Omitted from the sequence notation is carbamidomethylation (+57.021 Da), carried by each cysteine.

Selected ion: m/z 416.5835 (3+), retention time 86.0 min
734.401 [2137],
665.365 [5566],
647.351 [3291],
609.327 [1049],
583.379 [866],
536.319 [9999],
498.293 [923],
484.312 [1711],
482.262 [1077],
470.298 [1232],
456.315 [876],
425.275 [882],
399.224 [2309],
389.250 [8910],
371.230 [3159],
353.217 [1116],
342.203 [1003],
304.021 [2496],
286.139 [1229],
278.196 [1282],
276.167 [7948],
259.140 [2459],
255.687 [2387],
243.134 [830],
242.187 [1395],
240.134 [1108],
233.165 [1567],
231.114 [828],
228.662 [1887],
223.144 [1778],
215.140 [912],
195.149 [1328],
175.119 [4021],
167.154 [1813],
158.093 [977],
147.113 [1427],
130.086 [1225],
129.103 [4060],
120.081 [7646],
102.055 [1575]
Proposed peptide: LKEIVEFITR
Estimated confidence: near certain, 99%
Mods: none
Molecular formula: C58H98N14O16
Intensity explained: 67%
From protein: Methyl-accepting chemotaxis protein (HCBAA847_0051, A0AAI8MKM9)
Annotated peaks: y1 at 175.119, y2 at 276.167, y3 at 389.250, y4 at 536.319, y5 at 665.365, b2 at 242.187, b3 at 371.230, b4 at 484.312, b5 at 583.379, y1-NH3 at 158.093, y2-NH3 at 259.140, y5-H2O at 647.351, b3-H2O at 353.217, a4 at 456.315, int IT at 215.140, int EI at 243.134, int EIV at 342.203, int KEIV at 470.298, imm. E at 102.055, imm. F at 120.081

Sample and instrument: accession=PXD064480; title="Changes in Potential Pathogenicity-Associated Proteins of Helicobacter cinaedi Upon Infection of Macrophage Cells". The sample comes from Helicobacter cinaedi CCUG 18818 = ATCC BAA-847. Sample conditions: strain: ATCC BAA-847. The peptides come from proteins digested with trypsin. Data were collected on Q Exactive HF.